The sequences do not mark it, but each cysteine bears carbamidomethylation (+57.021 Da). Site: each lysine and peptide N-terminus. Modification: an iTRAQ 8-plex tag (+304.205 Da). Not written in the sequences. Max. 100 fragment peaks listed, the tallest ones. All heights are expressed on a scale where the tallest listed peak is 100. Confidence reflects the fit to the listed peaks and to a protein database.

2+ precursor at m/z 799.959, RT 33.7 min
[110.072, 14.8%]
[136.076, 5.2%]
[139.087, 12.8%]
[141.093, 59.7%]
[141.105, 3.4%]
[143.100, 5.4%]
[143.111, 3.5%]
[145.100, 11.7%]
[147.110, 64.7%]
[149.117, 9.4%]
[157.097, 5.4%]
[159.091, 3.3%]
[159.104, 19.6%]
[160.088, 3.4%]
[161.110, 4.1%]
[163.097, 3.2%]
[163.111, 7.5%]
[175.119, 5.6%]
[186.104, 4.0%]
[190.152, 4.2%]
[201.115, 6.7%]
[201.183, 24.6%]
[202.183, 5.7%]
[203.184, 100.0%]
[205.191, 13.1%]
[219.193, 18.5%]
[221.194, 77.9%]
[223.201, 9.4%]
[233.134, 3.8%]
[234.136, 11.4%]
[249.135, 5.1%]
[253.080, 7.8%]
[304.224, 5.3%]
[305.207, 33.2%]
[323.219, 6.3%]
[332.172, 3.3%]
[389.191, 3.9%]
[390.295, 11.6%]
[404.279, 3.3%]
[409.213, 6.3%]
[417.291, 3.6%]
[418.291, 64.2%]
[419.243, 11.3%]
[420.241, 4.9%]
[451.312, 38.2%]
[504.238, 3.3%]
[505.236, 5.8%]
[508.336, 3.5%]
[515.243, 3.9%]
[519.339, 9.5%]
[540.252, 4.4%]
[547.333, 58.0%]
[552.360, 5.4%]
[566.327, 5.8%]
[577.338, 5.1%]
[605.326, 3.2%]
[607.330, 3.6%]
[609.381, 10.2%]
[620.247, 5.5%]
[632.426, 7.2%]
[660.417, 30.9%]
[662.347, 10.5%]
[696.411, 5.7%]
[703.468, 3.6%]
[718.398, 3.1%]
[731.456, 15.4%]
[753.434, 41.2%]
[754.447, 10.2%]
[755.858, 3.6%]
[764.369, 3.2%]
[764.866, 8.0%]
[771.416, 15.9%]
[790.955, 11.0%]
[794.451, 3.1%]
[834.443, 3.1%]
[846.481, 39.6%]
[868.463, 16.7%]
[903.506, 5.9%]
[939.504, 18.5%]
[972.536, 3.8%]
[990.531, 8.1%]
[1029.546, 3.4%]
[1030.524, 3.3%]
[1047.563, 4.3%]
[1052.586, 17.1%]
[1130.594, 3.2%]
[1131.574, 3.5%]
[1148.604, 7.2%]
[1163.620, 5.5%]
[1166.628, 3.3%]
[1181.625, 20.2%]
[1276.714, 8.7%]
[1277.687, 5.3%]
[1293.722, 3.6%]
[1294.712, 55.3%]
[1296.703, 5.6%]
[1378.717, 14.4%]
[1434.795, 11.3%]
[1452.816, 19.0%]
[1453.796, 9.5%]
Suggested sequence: LELADGSGTK
ID confidence: 0.99
Elemental formula: C55[13C]14H119N17[15N]2O23 | Monoisotopic mass: 1597.9137 Da | Intensity explained: 35% | Measured neutral mass: 1597.903 Da | Order not shown by the fragments: none
Annotated peaks:
451.312	y1
552.360	y2
609.381	y3
696.411	y4
753.434	y5
868.463	y6
939.504	y7
1052.586	y8
1181.625	y9
418.291	b1
547.333	b2
660.417	b3
731.456	b4
846.481	b5
903.506	b6
990.531	b7
1047.563	b8
1148.604	b9
1163.620	y9-H2O
972.536	b7-H2O
1029.546	b8-H2O
1130.594	b9-H2O
390.295	a1
519.339	a2
632.426	a3
790.955	precursor-H2O^2

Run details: The sample analysed here came from Penaeus vannamei. Sample conditions: material: hepatopancreas; treatment: white spot syndrome virus infection; time: 12 h post infection. Proteins were proteolysed with trypsin. Mass spectrometer: Q Exactive HF.